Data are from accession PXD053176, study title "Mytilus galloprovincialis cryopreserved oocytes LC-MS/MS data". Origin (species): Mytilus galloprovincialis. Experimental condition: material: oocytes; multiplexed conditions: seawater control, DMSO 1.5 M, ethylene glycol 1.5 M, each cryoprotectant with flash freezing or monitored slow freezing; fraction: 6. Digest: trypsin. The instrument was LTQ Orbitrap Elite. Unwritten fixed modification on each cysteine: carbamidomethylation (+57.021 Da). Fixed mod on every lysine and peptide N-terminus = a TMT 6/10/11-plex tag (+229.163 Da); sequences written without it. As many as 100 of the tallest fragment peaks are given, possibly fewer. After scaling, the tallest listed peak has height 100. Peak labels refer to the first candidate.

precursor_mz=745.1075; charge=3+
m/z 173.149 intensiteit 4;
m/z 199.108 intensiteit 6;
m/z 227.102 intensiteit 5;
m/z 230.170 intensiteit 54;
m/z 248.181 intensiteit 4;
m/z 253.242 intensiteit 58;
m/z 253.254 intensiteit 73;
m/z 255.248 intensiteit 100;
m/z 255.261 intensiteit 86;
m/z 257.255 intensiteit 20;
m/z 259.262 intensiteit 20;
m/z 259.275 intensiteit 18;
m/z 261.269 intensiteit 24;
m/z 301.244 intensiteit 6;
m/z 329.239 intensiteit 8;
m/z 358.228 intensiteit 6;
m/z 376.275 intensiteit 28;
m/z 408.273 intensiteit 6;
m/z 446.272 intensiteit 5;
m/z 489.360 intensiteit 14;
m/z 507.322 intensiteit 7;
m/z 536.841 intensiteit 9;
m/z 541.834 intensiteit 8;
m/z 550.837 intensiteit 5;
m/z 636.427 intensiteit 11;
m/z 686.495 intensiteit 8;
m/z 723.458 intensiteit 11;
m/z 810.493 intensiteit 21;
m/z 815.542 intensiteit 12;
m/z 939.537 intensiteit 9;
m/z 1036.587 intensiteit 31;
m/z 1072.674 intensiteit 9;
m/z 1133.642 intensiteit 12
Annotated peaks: y1 +K (376.275), y2 +I (489.360), y3 +F (636.427), y4 +S (723.458), y5 +S (810.493), y6 +E (939.537), y7 +P (1036.587), y8 +P (1133.642), b1 +V (329.239), b2 +K (686.495), b3 +E (815.542), b3++ (408.273), b5++ +PT (507.322), b6++ +S (550.837), b6-H2O++ (541.834), a1 (301.244), whole tag (230.170)
Suggested sequence: VKEPTSPPESSFIK
Est. probability: 99%
Could also be: none
Molecular formula: C94[13C]12H172N19[15N]3O29 | Theoretical neutral mass: 2232.2974 Da | Cleavages seen: 12 of 13 | From protein: Endoplasmic reticulum resident protein 44 (MGAL_10B003642, A0A8B6H228) | Species: Mytilus galloprovincialis | Residues whose order the peaks leave open: P4-T5